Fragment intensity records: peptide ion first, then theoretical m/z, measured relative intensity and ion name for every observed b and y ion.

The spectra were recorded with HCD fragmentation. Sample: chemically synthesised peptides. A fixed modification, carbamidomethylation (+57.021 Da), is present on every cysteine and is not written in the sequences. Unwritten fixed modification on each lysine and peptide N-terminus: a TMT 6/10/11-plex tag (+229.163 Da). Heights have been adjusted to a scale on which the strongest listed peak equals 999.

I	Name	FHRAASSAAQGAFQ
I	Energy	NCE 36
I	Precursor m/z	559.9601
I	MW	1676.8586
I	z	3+
m/z,int,Ion
147.076,420,y1
294.145,190,y2
377.239,20,b1
493.772,30,b7(2+)
514.298,10,b2
529.291,150,b8(2+)
564.809,200,b9(2+)
628.839,330,b10(2+)
657.349,999,b11(2+)
692.868,569,b12(2+)
766.402,50,b13(2+)
1128.611,30,b9

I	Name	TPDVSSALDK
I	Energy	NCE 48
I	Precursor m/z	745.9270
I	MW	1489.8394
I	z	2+
m/z,int,Ion
331.218,509,b1
376.276,999,y1
491.303,140,y2
543.298,430,b3
604.387,80,y3
642.366,40,b4
675.424,50,y4
729.398,30,b5
762.456,40,y5
816.430,40,b6
849.488,50,y6
887.467,20,b7
948.556,30,y7
1000.551,10,b8
1063.583,10,y8
1115.578,10,b9
1160.636,30,y9

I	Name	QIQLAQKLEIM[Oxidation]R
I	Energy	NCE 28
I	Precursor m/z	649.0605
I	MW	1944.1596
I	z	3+
m/z,int,Ion
175.119,333,y1
358.229,416,b1
435.238,83,y3
471.313,250,b2
599.371,416,b3
634.908,416,b7(2+)
691.450,250,b8(2+)
712.456,250,b4
755.971,999,b9(2+)
783.493,166,b5
794.476,166,y11(2+)
812.514,416,b10(2+)
886.031,166,b11(2+)
911.551,83,b6

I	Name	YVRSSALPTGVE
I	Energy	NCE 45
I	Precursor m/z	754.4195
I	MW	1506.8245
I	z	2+
m/z,int,Ion
148.060,999,y1
247.129,284,y2
304.150,79,y3
393.234,159,b1
405.198,102,y4
447.256,647,b6(2+)
492.302,465,b2
502.251,295,y5
503.798,534,b7(2+)
552.324,295,b8(2+)
602.848,159,b9(2+)
648.403,148,b3
822.467,340,b5
893.504,636,b6
1006.588,340,b7

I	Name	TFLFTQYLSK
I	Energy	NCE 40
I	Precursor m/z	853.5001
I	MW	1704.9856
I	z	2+
m/z,int,Ion
331.218,739,b1
376.276,509,y1
434.260,110,y5(2+)
463.308,609,y2
478.286,999,b2
576.392,340,y3
591.370,749,b3
738.439,360,b4
739.455,450,y4
839.486,200,b5
867.514,100,y5
967.545,200,b6
968.561,250,y6
1115.630,100,y7
1130.608,90,b7
1228.714,20,y8
1243.692,20,b8
1330.724,30,b9
1375.782,30,y9

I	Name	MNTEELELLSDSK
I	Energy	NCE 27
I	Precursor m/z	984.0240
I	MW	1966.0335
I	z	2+
m/z,int,Ion
361.211,180,b1
376.276,160,y1
463.308,999,y2
475.254,100,b2
576.301,70,b3
578.335,120,y3
665.367,320,y4
705.344,190,b4
778.451,250,y5
834.386,230,b5
891.535,200,y6
947.471,190,b6
1020.577,170,y7
1076.513,300,b7
1133.661,130,y8
1189.597,240,b8
1262.704,110,y9
1302.681,220,b9
1389.713,70,b10
1391.747,80,y10
1492.794,60,y11
1504.740,500,b11
1591.772,40,b12
1606.837,110,y12

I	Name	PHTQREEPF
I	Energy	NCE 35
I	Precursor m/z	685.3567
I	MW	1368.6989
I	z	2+
m/z,int,Ion
166.086,40,y1
263.139,719,y2
425.248,220,b5(2+)
464.282,190,b2
489.770,250,b6(2+)
554.291,999,b7(2+)
565.330,90,b3
602.817,140,b8(2+)
677.325,110,y5
693.388,100,b4
805.384,80,y6
906.432,180,y7
1043.490,140,y8
1107.574,70,b7

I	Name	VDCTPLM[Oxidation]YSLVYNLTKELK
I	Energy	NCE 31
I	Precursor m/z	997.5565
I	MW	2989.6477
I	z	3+
m/z,int,Ion
329.239,500,b1
376.276,749,y1
444.266,999,b2
489.360,500,y2
604.296,250,b3
618.402,500,y3
652.421,250,y7(2+)
705.344,999,b4
733.953,500,y8(2+)
915.481,500,b6
975.660,250,y4
1062.516,250,b7
1076.708,500,y5
1143.663,500,y15(2+)
1251.655,500,b17(2+)
1274.202,500,y17(2+)
1303.835,500,y7
1466.898,500,y8